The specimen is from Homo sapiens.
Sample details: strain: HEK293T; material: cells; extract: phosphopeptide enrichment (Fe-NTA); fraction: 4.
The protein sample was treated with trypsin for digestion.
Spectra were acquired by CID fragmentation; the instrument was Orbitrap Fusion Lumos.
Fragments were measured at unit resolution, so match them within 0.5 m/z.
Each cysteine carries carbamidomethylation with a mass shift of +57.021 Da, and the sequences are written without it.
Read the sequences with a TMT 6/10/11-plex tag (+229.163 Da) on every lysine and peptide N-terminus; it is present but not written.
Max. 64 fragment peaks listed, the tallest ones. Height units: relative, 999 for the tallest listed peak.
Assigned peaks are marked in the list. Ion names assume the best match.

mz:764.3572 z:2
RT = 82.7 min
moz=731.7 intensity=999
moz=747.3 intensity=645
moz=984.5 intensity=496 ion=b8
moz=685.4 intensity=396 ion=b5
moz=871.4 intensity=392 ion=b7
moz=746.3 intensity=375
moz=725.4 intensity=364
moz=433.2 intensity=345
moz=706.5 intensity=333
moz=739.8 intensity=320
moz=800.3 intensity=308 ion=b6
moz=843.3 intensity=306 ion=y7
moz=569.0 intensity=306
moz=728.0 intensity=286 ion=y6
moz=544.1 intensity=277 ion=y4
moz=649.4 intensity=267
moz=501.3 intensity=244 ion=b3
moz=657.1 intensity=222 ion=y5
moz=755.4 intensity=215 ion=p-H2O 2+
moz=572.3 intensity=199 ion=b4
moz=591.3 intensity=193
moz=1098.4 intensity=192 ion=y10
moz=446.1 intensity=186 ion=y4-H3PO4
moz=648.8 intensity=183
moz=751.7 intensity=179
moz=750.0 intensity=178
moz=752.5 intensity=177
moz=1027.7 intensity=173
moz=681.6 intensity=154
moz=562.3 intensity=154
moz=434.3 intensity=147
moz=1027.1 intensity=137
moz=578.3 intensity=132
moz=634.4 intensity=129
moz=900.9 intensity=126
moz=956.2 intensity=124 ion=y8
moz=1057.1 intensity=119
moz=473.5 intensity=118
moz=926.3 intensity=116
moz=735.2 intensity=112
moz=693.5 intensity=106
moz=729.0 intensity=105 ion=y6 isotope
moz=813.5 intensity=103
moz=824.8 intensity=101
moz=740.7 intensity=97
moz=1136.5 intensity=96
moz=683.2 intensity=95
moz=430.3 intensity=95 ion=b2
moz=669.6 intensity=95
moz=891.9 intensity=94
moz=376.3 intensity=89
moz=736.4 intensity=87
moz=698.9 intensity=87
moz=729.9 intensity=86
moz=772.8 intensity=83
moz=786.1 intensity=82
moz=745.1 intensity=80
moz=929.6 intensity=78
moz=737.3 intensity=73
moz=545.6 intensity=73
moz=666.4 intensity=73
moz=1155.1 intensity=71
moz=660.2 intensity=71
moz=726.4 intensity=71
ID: SLAALDALNT(+79.97)DD [0.99]
Elemental formula: C58[13C]4H104N14[15N]O27P
Intensity explained: 33%
From protein: Microfibrillar-associated protein 1 (MFAP1, P55081)
Observed mass: 1526.700 Da
Cleavage: one end was not made by the enzyme